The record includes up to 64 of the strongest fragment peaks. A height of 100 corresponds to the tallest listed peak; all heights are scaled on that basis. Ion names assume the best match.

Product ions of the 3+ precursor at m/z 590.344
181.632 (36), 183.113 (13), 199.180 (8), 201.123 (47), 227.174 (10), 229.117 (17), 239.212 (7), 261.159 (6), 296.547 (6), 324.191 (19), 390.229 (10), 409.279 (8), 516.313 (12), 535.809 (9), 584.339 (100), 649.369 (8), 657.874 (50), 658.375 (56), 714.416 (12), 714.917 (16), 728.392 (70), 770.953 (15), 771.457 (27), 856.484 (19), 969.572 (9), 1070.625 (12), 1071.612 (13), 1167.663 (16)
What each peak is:
516.313,y4
728.392,y6
856.484,y7
969.572,y8
1070.625,y9
535.809,y9^2+
1167.663,y10
584.339,y10^2+
657.874,y11^2+
714.416,y12^2+
770.953,y13^2+
229.117,b2
649.369,y11-17^2+
324.191,b3-18
201.123,a2
199.180,int. LL-28
227.174,int. LL
261.159,int. LF
658.375,y11^2+ isotope
714.917,y12^2+ isotope
771.457,y13^2+ isotope
Top hit: EVLLFPTLKPDVLRE
Assignment confidence: 99%
Lower-ranked matches: none found
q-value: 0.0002
Protein match: Lysine--tRNA ligase, cytoplasmic (KRS1, P15180)
Residues: 569-583
Organism: Saccharomyces cerevisiae
Specificity: one end was not made by the enzyme
Order taken from the database: E1-V2, P10-D11, V12-E15

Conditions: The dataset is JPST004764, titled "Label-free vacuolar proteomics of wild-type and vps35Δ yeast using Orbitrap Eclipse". Sample origin: Saccharomyces cerevisiae. Experimental condition: strain: BY4741; material: isolated vacuoles; genotype: vps35 deletion; time: stationary phase. The digestion used trypsin. Instrument and fragmentation method: Orbitrap Eclipse, HCD.